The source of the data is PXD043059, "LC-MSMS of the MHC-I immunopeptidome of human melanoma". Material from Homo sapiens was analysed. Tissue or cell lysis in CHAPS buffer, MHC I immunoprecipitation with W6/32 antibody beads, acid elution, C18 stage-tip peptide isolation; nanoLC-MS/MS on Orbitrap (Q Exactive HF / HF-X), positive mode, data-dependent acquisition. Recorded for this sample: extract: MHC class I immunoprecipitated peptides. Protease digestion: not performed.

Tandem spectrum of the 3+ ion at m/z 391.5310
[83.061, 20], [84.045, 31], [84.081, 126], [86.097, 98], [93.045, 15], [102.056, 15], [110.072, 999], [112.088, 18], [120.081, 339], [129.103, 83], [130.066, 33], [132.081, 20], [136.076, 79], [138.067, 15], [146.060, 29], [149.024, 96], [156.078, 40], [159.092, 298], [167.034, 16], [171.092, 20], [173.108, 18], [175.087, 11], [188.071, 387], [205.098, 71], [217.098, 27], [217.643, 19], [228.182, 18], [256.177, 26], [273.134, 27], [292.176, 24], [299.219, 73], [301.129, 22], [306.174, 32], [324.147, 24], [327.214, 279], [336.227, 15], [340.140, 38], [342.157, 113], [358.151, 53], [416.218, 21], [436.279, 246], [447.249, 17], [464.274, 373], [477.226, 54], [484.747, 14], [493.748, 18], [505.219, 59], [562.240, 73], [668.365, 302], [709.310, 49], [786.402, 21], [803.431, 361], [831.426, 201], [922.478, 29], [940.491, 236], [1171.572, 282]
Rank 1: RVAHFGYHW [very strong, 99%]
Modifications: none
Molecular formula: C57H73N17O11
Calculated monoisotopic mass: 1171.5675 Da
Intensity explained: 69%
Cleavages seen: 7 of 8
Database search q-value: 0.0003
Protein match: NADH dehydrogenase [ubiquinone] 1 alpha subcomplex subunit 1 (NDUFA1, O15239)
Taxon: Homo sapiens
Measured neutral mass: 1171.571 Da
Annotated peaks: 110.072 imm H; 464.274 b4; 803.431 a7; 120.081 imm F; 668.365 b6; 159.092 imm W; 327.214 b3; 436.279 a4; 831.426 b7; 342.157 y2; 136.076 imm Y; 299.219 a3; 562.240 y4; 205.098 y1; 505.219 y3; 358.151 int GYH; 709.310 y5; 306.174 b5^2; 273.134 int YH-CO; 256.177 b2; 324.147 y2-H2O; 301.129 int YH; 416.218 b7^2; 112.088 imm R-NH3; 228.182 a2; 447.249 b4-NH3; 484.747 b8^2